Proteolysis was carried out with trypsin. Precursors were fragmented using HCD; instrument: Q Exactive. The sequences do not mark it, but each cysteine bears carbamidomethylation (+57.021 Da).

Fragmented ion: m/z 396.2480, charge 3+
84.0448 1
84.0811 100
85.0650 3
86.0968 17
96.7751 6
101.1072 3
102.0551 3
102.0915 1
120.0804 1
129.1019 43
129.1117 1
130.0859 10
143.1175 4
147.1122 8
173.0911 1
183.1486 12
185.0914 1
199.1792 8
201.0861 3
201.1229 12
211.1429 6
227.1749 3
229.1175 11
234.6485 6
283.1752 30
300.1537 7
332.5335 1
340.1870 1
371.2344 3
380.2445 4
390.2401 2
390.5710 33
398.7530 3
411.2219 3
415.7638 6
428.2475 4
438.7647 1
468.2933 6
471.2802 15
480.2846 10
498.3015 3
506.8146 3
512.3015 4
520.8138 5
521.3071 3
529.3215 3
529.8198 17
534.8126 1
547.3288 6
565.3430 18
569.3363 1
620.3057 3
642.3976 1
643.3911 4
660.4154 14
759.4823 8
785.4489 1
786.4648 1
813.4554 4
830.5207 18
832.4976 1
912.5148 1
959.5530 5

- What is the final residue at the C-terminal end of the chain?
  Lysine [K].

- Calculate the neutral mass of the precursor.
  1185.722 Da, the result of (m/z minus 1.00728) times 3.

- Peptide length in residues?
  10 residues.

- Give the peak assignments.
  - y1 +K, 147.1122
- y4 +RPF, 547.3288
- y6 +IV, 759.4823
- y6++, 380.2445
- y7 +A, 830.5207
- y7++, 415.7638
- y8 +E, 959.5530
- y8++, 480.2846
- y9++ +V, 529.8198
- b4, 428.2475
- b7++ +IVR, 398.7530
- b9++ +PF, 520.8138
- y1-H2O, 129.1019
- y1-NH3, 130.0859
- y4-H2O, 529.3215
- y8-H2O++, 471.2802
- y9-NH3++, 521.3071
- b2-NH3, 211.1429
- b3-NH3, 340.1870
- b4-NH3, 411.2219
- b8-NH3++, 438.7647
- b9-NH3++, 512.3015
- a1, 101.1072
- prec-H2O+++, 390.2401
- prec-NH3+++, 390.5710
- int. VEA, 300.1537
- imm(E-H2O), 84.0448
- imm(K-NH3), 84.0811
- imm(L/I), 86.0968
- imm(E), 102.0551
- imm(F), 120.0804
- imm(R), 129.1117

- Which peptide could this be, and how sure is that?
  KVEAIVRPFK 95%

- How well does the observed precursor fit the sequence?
  Referenced to the computed m/z of 396.2484, the error is -1.0 ppm.

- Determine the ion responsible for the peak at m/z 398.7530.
  Peak m/z 398.7530 -> b7++: the first 7 residues (KVEAIVR), charge 2+.

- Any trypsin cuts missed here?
  1, C-terminal to K1.

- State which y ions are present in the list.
  y1, y4, y6, y7, y8 and y9.